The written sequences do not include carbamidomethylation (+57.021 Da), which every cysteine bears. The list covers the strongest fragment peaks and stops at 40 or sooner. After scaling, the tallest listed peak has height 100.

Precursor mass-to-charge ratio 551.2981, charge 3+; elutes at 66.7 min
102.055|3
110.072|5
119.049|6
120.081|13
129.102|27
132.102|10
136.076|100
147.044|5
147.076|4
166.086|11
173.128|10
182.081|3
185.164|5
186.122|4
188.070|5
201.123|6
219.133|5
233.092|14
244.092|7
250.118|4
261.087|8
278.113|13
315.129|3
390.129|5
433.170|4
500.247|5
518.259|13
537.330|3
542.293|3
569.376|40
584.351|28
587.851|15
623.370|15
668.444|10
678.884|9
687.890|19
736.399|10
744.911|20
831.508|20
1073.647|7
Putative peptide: YNEATGGKYVPRAIL 99%
Formula: C75H118N20O22
Monoisotopic mass: 1650.8730 Da
From protein: Tubulin beta chain (TUBB, P07437)
Taxon: Homo sapiens
Measured neutral mass: 1650.872 Da
Fragment annotation:
102.055,imm E
132.102,y1
136.076,imm Y
186.122,int. GK
244.092,int. NE
250.118,a2
261.087,b2-NH3
278.113,b2
315.129,int. NEA
390.129,b3-NH3
537.330,y10^2
569.376,y5
587.851,y11^2
623.370,y12^2
668.444,y6
678.884,y13-H2O^2
687.890,y13^2
736.399,y14-NH3^2
744.911,y14^2
831.508,y7
1073.647,y10

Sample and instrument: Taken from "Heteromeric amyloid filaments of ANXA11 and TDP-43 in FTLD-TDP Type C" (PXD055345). This sample is of Homo sapiens origin. Sample conditions: material: prefrontal cortex, sarkosyl-insoluble filament extract; clinical group: FTLD-TDP type C; extract: sarkosyl-insoluble, chymotrypsin digest; fraction: 1. Enzymatic digestion was performed using chymotrypsin. MS2 spectra: HCD, acquired on Q Exactive Plus.